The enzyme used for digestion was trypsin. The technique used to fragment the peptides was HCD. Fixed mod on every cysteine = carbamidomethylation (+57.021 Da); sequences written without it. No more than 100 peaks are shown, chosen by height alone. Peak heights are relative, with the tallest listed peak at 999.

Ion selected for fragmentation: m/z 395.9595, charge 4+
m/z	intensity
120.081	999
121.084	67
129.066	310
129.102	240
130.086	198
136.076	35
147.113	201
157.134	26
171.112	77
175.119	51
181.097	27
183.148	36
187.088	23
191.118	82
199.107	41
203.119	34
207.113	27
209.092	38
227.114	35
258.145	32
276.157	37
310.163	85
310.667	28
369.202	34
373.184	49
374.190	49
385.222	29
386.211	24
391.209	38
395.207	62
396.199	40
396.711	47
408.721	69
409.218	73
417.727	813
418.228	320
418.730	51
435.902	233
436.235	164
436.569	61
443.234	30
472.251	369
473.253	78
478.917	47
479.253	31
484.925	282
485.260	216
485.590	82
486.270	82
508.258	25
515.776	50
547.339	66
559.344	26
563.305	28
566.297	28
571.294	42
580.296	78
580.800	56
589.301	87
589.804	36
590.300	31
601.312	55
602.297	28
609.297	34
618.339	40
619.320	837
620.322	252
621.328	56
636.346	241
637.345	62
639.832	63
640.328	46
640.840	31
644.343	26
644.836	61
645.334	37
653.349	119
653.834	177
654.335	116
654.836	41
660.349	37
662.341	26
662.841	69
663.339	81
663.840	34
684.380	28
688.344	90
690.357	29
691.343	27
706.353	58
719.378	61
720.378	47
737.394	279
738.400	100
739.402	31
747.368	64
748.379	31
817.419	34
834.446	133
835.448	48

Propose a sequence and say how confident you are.
GAFSRLDPTGRFEK
Probability correct: 99%

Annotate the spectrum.
ion	m/z
immonium F	120.081
immonium F M+1	121.084
b2	129.066
y1-H2O	129.102
y1-NH3	130.086
y1	147.113
internal-PT-CO	171.112
internal-PT-H2O	181.097
internal-PT	199.107
y2-H2O	258.145
y2	276.157
y5-NH3++	310.163
y5-NH3++ M+1	310.667
y6++	369.202
internal-RLD	385.222
internal-FSR	391.209
y7-H2O++	408.721
y7-NH3++	409.218
y7++	417.727
y7++ M+1	418.228
y7++ M+2	418.730
b12+++	435.902
b12+++ M+1	436.235
b12+++ M+2	436.569
internal-SRLD	472.251
internal-SRLD M+1	473.253
b13+++	478.917
b13+++ M+1	479.253
y12+++	484.925
y12+++ M+1	485.260
y12+++ M+2	485.590
b11-NH3++	571.294
y10-NH3++	601.312
y5-H2O	618.339
y5-NH3	619.320
y5-NH3 M+1	620.322
y5-NH3 M+2	621.328
y5	636.346
y5 M+1	637.345
b12-H2O++	644.343
b12-NH3++	644.836
b12-NH3++ M+1	645.334
b12++	653.349
internal-PTGRFE	688.344
y6-H2O	719.378
y6-H2O M+1	720.378
y6	737.394
y6 M+1	738.400
y6 M+2	739.402
b7	747.368
y7-NH3	817.419
y7	834.446
y7 M+1	835.448